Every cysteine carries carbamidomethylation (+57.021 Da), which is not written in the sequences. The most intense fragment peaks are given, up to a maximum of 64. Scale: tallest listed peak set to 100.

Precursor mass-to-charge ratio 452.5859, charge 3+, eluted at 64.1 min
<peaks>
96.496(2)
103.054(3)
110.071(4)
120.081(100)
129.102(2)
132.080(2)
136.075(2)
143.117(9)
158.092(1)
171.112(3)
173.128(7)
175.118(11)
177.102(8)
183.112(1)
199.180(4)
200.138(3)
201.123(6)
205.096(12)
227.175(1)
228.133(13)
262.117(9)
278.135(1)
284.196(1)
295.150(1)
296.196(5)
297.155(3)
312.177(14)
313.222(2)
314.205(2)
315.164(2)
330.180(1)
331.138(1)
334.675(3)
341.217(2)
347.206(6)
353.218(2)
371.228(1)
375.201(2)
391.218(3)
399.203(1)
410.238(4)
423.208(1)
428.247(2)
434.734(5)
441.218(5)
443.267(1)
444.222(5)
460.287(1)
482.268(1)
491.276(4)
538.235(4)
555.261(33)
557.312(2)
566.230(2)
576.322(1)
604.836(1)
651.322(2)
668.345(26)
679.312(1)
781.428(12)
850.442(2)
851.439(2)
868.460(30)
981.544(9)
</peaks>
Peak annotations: 175.118: y1; 312.177: y2; 441.218: y3; 555.261: y4; 278.135: y4 2+; 668.345: y5; 334.675: y5 2+; 781.428: y6; 391.218: y6 2+; 868.460: y7; 434.734: y7 2+; 981.544: y8; 491.276: y8 2+; 604.836: y11 2+; 205.096: b2; 262.117: b3; 375.201: b4; 158.092: y1-NH3; 295.150: y2-NH3; 423.208: y3-H2O; 538.235: y4-NH3; 651.322: y5-NH3; 850.442: y7-H2O; 851.439: y7-NH3; 482.268: y8-H2O 2+; 177.102: a2; 347.206: a4; 143.117: int(GI-CO); 171.112: int(GI); 173.128: int(LS-CO); 183.112: int(LS-H2O); 199.180: int(IL-CO); 200.138: int(IN-CO); 201.123: int(LS); 227.175: int(IL); 228.133: int(IN); 284.196: int(GIL); 296.196: int(ILS-H2O); 314.205: int(ILS); 341.217: int(LIN); 371.228: int(GILS); 428.247: int(SLIN); 110.071: H immonium; 120.081: F immonium
Interpretation: FGGILSLINEHR, 0.99
Mods: none; Molecular formula: C61H98N18O17; Monoisotopic mass: 1354.7357 Da; Error: +0.1 ppm; Share of listed intensity explained: 90%; Cleavages seen: 11 of 11; Taxon: Homo sapiens; Measured neutral mass: 1354.736 Da; Peptide ends: one end was not made by the enzyme

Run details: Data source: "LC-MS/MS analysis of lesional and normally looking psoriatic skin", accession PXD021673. Sampled organism(s): Homo sapiens. The sample: material: healthy skin; clinical group: healthy volunteer. Protease: trypsin. Fragmentation was carried out by HCD, with Q Exactive as the instrument.